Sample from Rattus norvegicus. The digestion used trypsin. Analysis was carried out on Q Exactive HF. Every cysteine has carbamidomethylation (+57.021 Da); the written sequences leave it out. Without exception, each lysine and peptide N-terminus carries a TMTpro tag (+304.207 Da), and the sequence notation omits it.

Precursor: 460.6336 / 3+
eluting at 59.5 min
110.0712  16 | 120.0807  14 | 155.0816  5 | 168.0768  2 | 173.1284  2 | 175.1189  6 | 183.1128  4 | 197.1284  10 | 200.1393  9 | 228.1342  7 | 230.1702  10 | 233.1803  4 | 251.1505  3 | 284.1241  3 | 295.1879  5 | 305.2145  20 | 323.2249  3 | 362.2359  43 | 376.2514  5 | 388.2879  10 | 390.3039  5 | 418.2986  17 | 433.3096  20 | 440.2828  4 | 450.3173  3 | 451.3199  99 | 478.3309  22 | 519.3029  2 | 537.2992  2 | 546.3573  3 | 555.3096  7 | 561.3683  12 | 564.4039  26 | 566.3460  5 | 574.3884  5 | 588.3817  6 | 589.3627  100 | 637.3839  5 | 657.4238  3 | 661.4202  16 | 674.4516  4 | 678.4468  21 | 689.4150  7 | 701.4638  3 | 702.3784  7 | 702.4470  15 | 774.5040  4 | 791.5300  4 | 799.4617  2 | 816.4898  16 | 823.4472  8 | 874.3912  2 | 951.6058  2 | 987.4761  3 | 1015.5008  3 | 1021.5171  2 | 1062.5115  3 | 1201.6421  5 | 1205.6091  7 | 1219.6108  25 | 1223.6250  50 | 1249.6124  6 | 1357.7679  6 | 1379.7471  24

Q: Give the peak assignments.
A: 451.3199 = y1 +K, 564.4039 = y2 +I, 678.4468 = y3 +N, 791.5300 = y4 +I, 362.2359 = b1 +G, 589.3627 = b3 +VQ, 702.4470 = b4 +I, 816.4898 = b5 +N, 661.4202 = y3-NH3, 774.5040 = y4-NH3, 799.4617 = b5-NH3, 433.3096 = a2, 561.3683 = a3, 674.4516 = a4, 200.1393 = internal-VQ-CO, 228.1342 = internal-VQ, 305.2145 = tag ion

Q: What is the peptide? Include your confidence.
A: GVQINIK
Probability: 99%
Other possibilities: none

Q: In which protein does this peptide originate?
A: Tyrosine-protein kinase Mer (Mertk, P57097), residues 270 to 276.

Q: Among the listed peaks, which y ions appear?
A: y1, y2, y3 and y4.

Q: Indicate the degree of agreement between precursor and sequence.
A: The m/z should be 460.6337 in theory, so the error is -0.3 ppm.